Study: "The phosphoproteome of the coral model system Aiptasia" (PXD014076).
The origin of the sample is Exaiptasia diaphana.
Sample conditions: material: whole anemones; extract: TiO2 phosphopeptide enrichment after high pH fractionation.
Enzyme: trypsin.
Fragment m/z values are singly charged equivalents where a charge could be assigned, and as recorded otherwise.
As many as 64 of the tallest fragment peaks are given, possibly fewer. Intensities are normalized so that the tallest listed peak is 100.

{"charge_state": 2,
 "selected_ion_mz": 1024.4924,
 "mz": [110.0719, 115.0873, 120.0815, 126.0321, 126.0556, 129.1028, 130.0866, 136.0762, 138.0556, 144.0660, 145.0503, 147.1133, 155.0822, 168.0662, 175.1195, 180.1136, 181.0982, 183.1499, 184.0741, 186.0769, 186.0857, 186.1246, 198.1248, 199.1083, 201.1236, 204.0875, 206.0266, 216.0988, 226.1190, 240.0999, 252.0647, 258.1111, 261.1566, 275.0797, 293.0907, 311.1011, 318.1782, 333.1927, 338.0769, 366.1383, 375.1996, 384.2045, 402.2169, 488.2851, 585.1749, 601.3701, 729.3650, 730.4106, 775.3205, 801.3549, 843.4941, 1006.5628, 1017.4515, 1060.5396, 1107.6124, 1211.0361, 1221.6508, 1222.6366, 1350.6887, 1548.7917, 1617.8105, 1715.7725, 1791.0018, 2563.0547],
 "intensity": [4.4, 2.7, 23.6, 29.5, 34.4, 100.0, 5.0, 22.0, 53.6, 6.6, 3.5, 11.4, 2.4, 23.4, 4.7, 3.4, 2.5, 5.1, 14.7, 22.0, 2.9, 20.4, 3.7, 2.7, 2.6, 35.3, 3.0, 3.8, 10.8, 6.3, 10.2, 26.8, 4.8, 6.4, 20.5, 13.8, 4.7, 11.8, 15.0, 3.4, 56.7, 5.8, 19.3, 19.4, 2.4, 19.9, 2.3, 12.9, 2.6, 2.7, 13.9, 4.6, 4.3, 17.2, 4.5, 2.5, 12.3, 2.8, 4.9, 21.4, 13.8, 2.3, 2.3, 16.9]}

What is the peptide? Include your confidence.
FGKS(+79.97)PTENTYLELIGGNK (0.99)

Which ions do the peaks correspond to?
immonium F (120.0815); y1-H2O (129.1028); y1-NH3 (130.0866); immonium Y (136.0762); y1 (147.1133); y2 (261.1566); y3 (318.1782); b3 (333.1927); y4 (375.1996); b4-H3PO4 (402.2169); y5 (488.2851); y6 (601.3701); b7-H3PO4 (729.3650); y7 (730.4106); y8 (843.4941); y9 (1006.5628); y10 (1107.6124); y11 (1221.6508); y12 (1350.6887); y14 (1548.7917); y15-H3PO4 (1617.8105); y15 (1715.7725)

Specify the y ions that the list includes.
y1, y2, y3, y4, y5, y6, y7, y8, y9, y10, y11, y12, y14 and y15.

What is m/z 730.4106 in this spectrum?
The ion y7 accounts for m/z 730.4106: the last 7 residues (ELIGGNK), charge 1+.

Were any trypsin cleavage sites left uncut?
1 found, after K3.

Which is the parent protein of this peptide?
Uncharacterized protein (A0A913XJ41), residues 514 to 531.